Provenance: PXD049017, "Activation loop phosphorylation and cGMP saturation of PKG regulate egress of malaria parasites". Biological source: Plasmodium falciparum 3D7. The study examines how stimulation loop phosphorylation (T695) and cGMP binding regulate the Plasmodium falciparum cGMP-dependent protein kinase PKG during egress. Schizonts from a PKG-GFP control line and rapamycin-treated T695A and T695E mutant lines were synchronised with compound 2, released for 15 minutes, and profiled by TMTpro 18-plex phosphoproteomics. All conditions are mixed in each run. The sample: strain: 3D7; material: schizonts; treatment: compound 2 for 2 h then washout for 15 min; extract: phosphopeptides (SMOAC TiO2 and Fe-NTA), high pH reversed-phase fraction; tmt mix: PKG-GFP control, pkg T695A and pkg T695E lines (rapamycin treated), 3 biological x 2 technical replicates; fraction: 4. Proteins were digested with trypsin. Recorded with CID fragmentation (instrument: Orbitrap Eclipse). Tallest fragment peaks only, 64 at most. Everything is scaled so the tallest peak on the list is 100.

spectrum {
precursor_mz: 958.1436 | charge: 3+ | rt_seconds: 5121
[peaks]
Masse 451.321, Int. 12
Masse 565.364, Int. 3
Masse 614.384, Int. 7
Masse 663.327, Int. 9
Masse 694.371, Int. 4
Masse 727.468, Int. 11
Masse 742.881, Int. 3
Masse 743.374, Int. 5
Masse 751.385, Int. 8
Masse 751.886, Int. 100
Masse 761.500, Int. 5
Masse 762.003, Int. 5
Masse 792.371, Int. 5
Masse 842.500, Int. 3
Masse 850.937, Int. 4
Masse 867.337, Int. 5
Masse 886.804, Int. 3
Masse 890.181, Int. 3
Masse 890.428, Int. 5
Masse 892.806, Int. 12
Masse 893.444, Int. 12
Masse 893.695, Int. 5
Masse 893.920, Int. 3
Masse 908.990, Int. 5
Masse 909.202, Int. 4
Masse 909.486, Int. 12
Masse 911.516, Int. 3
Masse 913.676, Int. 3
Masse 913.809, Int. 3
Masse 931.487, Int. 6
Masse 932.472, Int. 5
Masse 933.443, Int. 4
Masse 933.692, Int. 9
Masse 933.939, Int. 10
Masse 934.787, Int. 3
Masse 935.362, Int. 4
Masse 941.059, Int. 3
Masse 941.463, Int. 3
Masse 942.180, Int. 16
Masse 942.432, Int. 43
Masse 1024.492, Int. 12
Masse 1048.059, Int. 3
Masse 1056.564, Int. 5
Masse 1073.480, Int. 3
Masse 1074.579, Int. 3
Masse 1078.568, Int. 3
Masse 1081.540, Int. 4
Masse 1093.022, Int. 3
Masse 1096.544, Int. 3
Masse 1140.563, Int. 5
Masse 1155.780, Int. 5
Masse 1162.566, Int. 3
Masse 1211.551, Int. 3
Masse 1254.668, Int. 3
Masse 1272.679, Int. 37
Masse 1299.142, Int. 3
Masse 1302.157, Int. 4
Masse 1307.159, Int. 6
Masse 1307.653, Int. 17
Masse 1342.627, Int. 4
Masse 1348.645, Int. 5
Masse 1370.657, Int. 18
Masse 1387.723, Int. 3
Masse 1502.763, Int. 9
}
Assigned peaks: 451.321 y1, 614.384 y2, 727.468 y3, 842.500 y4, 1370.657 y8, 663.327 b3, 792.371 b4, 694.371 b6^2+, 1502.763 b7, 751.886 b7^2+, 850.937 b9^2+, 932.472 b10^2+, 1073.480 b12^2+, 1211.551 b14^2+, 911.516 y5-H3PO4, 1074.579 y6-H3PO4, 1272.679 y8-H3PO4, 1056.564 y12-H3PO4^2+, 1096.544 y12-H2O^2+, 742.881 b7-H2O^2+, 743.374 b7-NH3^2+, 1024.492 b12-H3PO4^2+, 1162.566 b14-H3PO4^2+
Best candidate: [+304.2071]-ENDEYK[+304.2071]DPTYS[+79.9663]DIYK[+304.2071] [98%]
Modified residues: a TMTpro tag on the N-terminus, a TMTpro tag on K6, phosphorylation on S11 and a TMTpro tag on K15
Calculated mass: 2871.4037 Da
Precursor error: +1.8 ppm
Matched intensity: 50%
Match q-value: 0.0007
Source protein: Origin recognition complex subunit 5 (ORC5, O96237)
Location: 160-174
Species: Plasmodium falciparum
Observed mass: 2871.409 Da
Order not fixed by the main ion series: E1-D3, Y5-K6, P8-T9